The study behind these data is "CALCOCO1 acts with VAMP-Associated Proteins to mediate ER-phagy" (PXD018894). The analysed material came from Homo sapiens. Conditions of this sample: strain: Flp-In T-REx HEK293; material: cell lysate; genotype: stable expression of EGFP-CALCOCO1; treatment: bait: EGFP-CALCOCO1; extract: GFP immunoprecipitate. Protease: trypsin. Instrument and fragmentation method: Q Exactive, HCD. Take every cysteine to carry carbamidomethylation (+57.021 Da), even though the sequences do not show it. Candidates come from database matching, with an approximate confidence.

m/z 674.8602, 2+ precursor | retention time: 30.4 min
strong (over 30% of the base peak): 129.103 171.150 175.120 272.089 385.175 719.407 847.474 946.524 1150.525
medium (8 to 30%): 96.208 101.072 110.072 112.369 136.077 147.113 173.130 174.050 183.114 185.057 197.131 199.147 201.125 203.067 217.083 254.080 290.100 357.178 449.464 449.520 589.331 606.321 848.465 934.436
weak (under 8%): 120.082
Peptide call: DSSLVQLSESKR, 99%
Mods: none
Molecular formula: C55H97N17O22
Calculated mass: 1347.6994 Da
Precursor error: +4.8 ppm
Share of listed intensity explained: 57%
Bonds covered: 7 of 11
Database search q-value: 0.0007
Protein: Calcium-binding and coiled-coil domain-containing protein 1 (CALCOCO1, Q9P1Z2)
Position in protein: 459-470
Species: Homo sapiens
Measured neutral mass: 1347.706 Da
Interpreted peaks:
101.07  imm(Q)
173.13  internal SL-CO
175.12  y1
183.11  internal SL-H2O
185.06  b2-H2O
201.13  internal SL
203.07  b2
217.08  internal SE
272.09  b3-H2O
290.10  b3
385.18  b4-H2O
606.32  y5
719.41  y6
847.47  y7
946.52  y8